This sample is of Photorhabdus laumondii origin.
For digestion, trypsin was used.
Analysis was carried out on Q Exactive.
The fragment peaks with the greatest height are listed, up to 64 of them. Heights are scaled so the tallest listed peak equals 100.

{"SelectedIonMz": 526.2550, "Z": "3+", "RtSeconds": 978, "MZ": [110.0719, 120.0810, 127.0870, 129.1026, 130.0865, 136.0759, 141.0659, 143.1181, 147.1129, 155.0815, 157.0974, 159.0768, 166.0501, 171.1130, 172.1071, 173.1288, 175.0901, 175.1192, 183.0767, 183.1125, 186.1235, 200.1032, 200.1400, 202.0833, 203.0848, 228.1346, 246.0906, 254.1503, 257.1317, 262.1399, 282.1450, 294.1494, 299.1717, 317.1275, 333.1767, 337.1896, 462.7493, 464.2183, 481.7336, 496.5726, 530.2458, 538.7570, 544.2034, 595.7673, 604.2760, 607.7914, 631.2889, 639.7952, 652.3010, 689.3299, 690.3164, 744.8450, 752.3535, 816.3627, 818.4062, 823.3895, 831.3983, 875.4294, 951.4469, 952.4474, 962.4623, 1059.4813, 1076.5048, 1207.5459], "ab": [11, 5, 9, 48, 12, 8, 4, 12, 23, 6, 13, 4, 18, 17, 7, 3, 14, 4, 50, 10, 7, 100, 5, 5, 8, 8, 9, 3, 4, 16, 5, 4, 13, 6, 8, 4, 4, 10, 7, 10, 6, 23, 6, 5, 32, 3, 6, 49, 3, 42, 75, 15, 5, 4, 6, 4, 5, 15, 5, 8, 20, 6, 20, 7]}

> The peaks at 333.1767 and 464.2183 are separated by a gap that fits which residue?
With a residue mass of 131.0405, methionine (M) matches the gap of 131.0416.

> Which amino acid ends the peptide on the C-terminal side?
Lysine, i.e. K.

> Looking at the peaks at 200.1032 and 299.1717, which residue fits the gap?
Here the gap is 99.0685, a match for valine (V) with its residue mass of 99.0684.

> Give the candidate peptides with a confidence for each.
AQVAMNSGKPEMADK
Estimated probability: 0.99
Also possible: none found

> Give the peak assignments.
147.1129 → y1
262.1399 → y2
333.1767 → y3
464.2183 → y4
690.3164 → y6
818.4062 → y7
875.4294 → y8
962.4623 → y9
481.7336 → y9^2
1076.5048 → y10
538.7570 → y10^2
1207.5459 → y11
604.2760 → y11^2
639.7952 → y12^2
689.3299 → y13^2
200.1032 → b2
299.1717 → b3
129.1026 → y1-18
130.0865 → y1-17
1059.4813 → y10-17
530.2458 → y10-17^2
595.7673 → y11-17^2
744.8450 → y14-17^2
183.0767 → b2-17
282.1450 → b3-17
172.1071 → a2
143.1181 → internal-VA-28
171.1130 → internal-VA
175.0901 → internal-AM-28
186.1235 → internal-GK
200.1400 → internal-QV-28
202.0833 → internal-NS
203.0848 → internal-AM
228.1346 → internal-QV
246.0906 → internal-MN
317.1275 → internal-AMN
544.2034 → internal-PEMAD

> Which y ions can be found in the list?
y1, y2, y3, y4, y6, y7, y8, y9, y10, y11, y12 and y13.